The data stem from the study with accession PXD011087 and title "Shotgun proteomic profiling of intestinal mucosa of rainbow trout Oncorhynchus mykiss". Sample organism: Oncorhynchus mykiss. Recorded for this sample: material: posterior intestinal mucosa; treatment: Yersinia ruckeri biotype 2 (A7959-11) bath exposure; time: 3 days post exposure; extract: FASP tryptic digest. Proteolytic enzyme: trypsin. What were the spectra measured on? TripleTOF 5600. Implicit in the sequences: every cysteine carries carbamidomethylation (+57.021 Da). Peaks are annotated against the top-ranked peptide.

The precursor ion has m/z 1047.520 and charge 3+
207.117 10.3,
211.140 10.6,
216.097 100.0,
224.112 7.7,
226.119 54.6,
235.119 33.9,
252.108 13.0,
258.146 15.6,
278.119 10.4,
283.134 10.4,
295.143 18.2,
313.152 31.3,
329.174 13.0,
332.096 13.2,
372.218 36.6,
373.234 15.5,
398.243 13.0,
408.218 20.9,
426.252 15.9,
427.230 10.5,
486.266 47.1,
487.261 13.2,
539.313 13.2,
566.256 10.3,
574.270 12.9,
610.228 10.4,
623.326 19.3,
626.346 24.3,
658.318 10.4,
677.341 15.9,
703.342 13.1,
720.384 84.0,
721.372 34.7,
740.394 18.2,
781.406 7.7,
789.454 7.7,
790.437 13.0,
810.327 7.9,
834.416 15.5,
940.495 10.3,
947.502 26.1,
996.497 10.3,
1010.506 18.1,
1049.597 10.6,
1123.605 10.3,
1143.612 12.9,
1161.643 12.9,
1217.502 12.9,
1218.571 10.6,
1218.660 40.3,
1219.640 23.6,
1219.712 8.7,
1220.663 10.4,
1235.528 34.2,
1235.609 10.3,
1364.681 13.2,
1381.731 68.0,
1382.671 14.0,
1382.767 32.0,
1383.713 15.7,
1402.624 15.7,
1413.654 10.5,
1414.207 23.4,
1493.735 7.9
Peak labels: y3 = 372.22, y4 = 486.27, y5 = 623.33, y6 = 720.38, y7 = 834.42, y8 = 947.50, y10 = 1161.64, y11 = 1218.66, y12 = 1381.73, b2 = 216.10, b7 = 740.39, b9 = 940.50, y2-NH3 = 258.15, y6-NH3 = 703.34, y10-H2O = 1143.61, y12-NH3 = 1364.68, y18-H2O²⁺ = 1010.51, int HN-CO = 224.11, int PQ = 226.12, int PH = 235.12, int HN = 252.11, int PQS = 313.15, int PHNPQ = 574.27, int PQSLLS = 626.35
Hits:
- TNVPQSLLSYDCGNPIYGLTLNPHNPQK | 0.90
Modified residues: only the fixed ones; Formula: C138H214N38O44S; Calculated monoisotopic mass: 3139.5397 Da; Share of listed intensity explained: 56%; Backbone bonds with an ion: 12 of 27; Precursor neutral mass: 3139.538 Da